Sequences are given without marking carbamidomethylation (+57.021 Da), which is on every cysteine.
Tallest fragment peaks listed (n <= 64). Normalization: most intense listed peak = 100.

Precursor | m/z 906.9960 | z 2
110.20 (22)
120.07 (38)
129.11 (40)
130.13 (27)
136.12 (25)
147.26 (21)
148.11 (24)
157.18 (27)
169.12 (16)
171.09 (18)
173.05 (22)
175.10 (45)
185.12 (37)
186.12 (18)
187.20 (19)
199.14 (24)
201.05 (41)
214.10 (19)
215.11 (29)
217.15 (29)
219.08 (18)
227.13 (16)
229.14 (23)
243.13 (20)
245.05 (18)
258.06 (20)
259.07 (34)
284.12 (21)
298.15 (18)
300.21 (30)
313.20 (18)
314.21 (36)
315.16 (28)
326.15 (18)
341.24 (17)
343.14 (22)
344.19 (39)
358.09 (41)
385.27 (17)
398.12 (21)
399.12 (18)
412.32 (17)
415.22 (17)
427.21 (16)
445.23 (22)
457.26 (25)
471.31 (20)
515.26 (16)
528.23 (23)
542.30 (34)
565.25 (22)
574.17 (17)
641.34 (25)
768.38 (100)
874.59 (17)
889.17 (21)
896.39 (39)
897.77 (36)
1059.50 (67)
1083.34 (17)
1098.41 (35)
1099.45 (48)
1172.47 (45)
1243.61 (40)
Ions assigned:
175.10: y1 +R
343.14: y3 +PA
515.26: y5 +AT
768.38: y8 +PGV
896.39: y9 +Q
1059.50: y10 +Y
1172.47: y11 +L
1243.61: y12 +A
215.11: b2 +VD
344.19: b3 +E
457.26: b4 +L
641.34: b6 +LA
427.21: y4-NH3
187.20: a2
542.30: a5
326.15: y3-NH3 or b3-H2O
897.77: parent-H2O(2+)
136.12: imm. Y
ID: VDELLALYQPGVATPAR
ID confidence: 0.99
Elemental formula: C82H133N21O25; Calculated mass: 1811.9781 Da; Intensity explained: 37%; Cleavages seen: 11 of 16; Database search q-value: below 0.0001; Observed mass: 1811.977 Da; Order not fixed by the main ion series: V1-D2, P10-V12, A13-T14, P15-A16

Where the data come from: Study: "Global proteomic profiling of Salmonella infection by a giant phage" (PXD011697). Derived from Salmonella phage SPN3US. Experimental condition: material: cells; medium: M9CA medium with glucose. Protease: trypsin. What were the spectra measured on? Orbitrap Fusion Lumos. Fragments were measured at unit resolution, so match them within 0.5 m/z.